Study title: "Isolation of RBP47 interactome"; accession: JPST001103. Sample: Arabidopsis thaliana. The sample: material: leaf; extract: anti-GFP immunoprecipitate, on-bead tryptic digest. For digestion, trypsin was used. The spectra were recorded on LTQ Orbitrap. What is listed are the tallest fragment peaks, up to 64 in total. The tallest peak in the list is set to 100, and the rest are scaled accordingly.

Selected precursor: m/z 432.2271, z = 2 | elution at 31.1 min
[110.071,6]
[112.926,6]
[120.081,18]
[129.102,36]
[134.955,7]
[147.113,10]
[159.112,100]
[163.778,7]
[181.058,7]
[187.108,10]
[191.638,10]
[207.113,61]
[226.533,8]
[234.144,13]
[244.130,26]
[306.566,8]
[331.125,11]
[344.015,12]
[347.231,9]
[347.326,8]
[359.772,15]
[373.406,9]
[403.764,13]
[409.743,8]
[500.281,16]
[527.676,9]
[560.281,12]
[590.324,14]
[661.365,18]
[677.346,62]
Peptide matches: {"SVSDQISK": "98%"}
Mods: none
Intensity explained: 48%
Neutral mass: 862.440 Da
Order not fixed by the main ion series: S1-V2, D4-Q5
Explained peaks:
  129.102 y1-H2O+
  147.113 y1+
  159.112 a2+
  187.108 b2+
  234.144 y2+
  331.125 internal-SDQ
  347.231 y3+
  590.324 y5+
  677.346 y6+